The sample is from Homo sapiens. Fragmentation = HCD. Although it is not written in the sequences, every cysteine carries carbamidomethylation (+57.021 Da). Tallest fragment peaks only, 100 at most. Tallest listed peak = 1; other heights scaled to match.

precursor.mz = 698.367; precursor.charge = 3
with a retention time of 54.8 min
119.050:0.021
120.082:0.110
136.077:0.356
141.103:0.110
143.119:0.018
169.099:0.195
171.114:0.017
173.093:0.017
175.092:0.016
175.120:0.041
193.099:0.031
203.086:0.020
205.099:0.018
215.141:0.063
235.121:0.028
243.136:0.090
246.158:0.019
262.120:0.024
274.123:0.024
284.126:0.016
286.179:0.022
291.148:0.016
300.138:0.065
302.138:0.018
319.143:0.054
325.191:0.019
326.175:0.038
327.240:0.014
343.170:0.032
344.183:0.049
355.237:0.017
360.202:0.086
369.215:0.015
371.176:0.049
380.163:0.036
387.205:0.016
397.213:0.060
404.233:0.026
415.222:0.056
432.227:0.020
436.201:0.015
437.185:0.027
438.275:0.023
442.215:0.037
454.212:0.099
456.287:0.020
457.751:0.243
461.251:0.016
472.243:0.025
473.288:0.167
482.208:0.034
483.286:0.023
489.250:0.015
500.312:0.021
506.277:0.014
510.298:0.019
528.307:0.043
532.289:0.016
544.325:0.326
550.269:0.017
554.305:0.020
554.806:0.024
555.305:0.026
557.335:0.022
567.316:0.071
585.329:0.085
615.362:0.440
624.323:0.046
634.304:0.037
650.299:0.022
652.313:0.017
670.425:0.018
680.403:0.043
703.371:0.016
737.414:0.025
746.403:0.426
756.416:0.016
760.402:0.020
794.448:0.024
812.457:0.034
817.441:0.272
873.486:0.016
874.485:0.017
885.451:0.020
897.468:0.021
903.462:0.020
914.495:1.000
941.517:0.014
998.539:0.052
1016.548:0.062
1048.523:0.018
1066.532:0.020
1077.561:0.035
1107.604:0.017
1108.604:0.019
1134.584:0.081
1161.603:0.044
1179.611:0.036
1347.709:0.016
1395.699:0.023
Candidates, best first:
  LETALGIGGFGYPAMAAINAR | near certain, 99%
Modified residues: none | Chemical formula: C94H149N25O27S | Monoisotopic mass: 2092.0775 Da | Matched intensity: 83% | Precursor neutral mass: 2092.079 Da
Peak identities:
- imm F, 120.082
- imm Y, 136.077
- int(PA-CO), 141.103
- int(LG-CO), 143.119
- int(PA), 169.099
- int(LG), 171.114
- int(TA), 173.093
- int(AM-CO), 175.092
- y1, 175.120
- int(AM), 203.086
- int(GF), 205.099
- a2, 215.141
- b2, 243.136
- y2, 246.158
- int(GGF), 262.120
- int(AMA), 274.123
- int(ETA-H2O), 284.126
- int(TAL), 286.179
- int(PAM), 300.138
- int(ETA), 302.138
- int(GGFG), 319.143
- b3-H2O, 326.175
- b3, 344.183
- int(ALGI), 355.237
- y3, 360.202
- int(PAMA), 371.176
- b4-H2O, 397.213
- b4, 415.222
- int(PAMAA), 442.215
- y9++, 457.751
- y4, 473.288
- a5, 500.312
- b5-H2O, 510.298
- b5, 528.307
- y5, 544.325
- a6, 557.335
- b6-H2O, 567.316
- b6, 585.329
- y6, 615.362
- b7-H2O, 680.403
- y7, 746.403
- b9-H2O, 794.448
- b9, 812.457
- y8, 817.441
- y9-NH3, 897.468
- y9, 914.495
- b10-H2O, 941.517
- b11-H2O, 998.539
- b11, 1016.548
- y10, 1077.561
- y11, 1134.584
- b12-H2O, 1161.603
- b12, 1179.611
- b14, 1347.709
- y14, 1395.699